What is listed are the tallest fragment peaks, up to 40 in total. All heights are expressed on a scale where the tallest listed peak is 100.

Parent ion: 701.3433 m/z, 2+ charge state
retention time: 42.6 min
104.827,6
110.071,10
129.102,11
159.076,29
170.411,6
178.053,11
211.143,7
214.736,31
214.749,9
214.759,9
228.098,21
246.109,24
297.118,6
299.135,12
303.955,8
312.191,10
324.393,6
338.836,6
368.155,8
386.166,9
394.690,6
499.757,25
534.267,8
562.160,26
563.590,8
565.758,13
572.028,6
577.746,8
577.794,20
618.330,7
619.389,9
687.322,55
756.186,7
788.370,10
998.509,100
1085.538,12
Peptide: SASASPLTPC(+57.02)SAPR (90%)
Modifications: carbamidomethylation on C10 | Formula: C57H96N18O21S | Monoisotopic mass: 1400.6718 Da | Precursor error: +0.2 ppm | Explained intensity: 59% | Bonds covered: 6 of 13 | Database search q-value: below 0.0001 | Species: Mus musculus | Observed mass: 1400.672 Da
Peak annotations:
159.08 b2
211.14 internal-PL
228.10 b3-H2O
246.11 b3
299.14 b4-H2O
312.19 internal-PLT
386.17 b5-H2O
394.69 y7++
499.76 y9++
534.27 y10-H2O++
687.32 y6
788.37 y7
998.51 y9
1085.54 y10

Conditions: The origin of the sample is Mus musculus. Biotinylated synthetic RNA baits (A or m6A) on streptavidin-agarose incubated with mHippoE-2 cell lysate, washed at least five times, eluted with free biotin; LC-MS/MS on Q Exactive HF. Conditions of this sample: strain: mHippoE-2; material: hippocampal cell line lysate; extract: RNA pulldown, streptavidin-agarose, biotin elution. Proteins were digested with trypsin. Acquisition was done on Q Exactive HF.